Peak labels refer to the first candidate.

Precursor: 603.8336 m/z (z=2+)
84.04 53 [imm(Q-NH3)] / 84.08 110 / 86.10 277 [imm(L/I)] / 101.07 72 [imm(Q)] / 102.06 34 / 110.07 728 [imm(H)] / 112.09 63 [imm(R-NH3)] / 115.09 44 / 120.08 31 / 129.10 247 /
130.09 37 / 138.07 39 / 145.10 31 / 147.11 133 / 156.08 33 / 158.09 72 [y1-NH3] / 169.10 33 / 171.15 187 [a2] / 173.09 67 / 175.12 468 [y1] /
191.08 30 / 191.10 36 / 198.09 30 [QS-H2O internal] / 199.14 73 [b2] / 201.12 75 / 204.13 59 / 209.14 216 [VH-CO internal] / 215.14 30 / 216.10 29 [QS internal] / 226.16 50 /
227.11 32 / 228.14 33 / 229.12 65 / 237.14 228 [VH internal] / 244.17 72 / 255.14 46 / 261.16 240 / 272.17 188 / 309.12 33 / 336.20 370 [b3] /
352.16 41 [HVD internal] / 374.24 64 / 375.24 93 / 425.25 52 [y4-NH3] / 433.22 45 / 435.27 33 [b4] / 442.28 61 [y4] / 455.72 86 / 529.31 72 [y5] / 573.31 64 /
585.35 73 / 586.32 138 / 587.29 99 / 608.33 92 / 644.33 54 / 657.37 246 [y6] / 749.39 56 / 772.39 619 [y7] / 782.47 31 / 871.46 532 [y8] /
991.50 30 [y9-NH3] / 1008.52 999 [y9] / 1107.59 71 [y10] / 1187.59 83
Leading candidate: VVHVDQSPIGR [99%]
Elemental formula: C52H87N17O16
Calculated monoisotopic mass: 1205.6517 Da
Error: +0.8 ppm
Bonds covered: 8 of 10
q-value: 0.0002
Species: Streptomyces rimosus

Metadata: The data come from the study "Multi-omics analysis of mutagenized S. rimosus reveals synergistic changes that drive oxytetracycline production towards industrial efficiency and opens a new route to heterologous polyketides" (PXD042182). Organism of origin: Streptomyces rimosus subsp. rimosus. Recorded for this sample: material: cells. The peptides result from digestion with trypsin. Mass spectrometer used: Q Exactive HF. Peaks come from MaxQuant's processed lists, in which most multiply charged fragments are given as 1+.